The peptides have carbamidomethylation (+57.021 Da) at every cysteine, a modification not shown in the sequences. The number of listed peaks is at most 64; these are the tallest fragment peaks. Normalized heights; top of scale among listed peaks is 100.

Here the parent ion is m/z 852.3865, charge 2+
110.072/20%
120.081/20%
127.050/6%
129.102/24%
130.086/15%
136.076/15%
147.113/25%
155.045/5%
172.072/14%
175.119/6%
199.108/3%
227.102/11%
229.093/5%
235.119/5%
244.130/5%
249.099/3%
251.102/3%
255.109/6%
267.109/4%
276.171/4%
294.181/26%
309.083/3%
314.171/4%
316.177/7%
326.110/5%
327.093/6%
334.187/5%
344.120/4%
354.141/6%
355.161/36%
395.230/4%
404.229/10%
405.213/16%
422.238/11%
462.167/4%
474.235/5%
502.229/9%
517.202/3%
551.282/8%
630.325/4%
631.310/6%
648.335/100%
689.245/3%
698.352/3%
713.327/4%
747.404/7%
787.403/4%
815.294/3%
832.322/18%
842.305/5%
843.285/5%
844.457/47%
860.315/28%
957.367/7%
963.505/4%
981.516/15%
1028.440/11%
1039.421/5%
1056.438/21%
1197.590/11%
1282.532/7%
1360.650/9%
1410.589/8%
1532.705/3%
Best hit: GNGDYSEHPVPEQFK (99%)
Cleavages seen: 12 of 14; Measured neutral mass: 1702.758 Da
Peak identities: imm H (110.072); imm F (120.081); y1-H2O (129.102); y1-NH3 (130.086); imm Y (136.076); y1 (147.113); b2-NH3 (155.045); b2 (172.072); internal PE-CO (199.108); internal PE (227.102); b3 (229.093); internal HP (235.119); internal EH-H2O (249.099); internal YS (251.102); internal EH (267.109); y2-H2O (276.171); y2 (294.181); b4-H2O (326.110); b4-NH3 (327.093); internal HPV (334.187); b4 (344.120); internal SEH (354.141); internal PEQ (355.161); y3-H2O (404.229); y3-NH3 (405.213); y3 (422.238); internal PEQF (502.229); internal YSEH (517.202); y4 (551.282); y5-H2O (630.325); y5-NH3 (631.310); y5 (648.335); internal PVPEQF (698.352); y6 (747.404); a8 (832.322); b8-H2O (842.305); b8-NH3 (843.285); y7 (844.457); b8 (860.315); b9 (957.367); y8-H2O (963.505); y8 (981.516); a10 (1028.440); b10-NH3 (1039.421); b10 (1056.438); y10 (1197.590); b12 (1282.532); y11 (1360.650); b13 (1410.589); y13 (1532.705)

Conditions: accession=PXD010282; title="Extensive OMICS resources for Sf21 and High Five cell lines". Species listed for the study: Spodoptera frugiperda and Trichoplusia ni. Sample conditions: strain: Sf21; material: cells; extract: tryptic peptides, high pH reversed-phase prefractionated; method: MaxQuant Andromeda peak list, HCD FTMS. The peptides result from digestion with trypsin. The software merged each recognised isotope cluster into one peak at charge 1.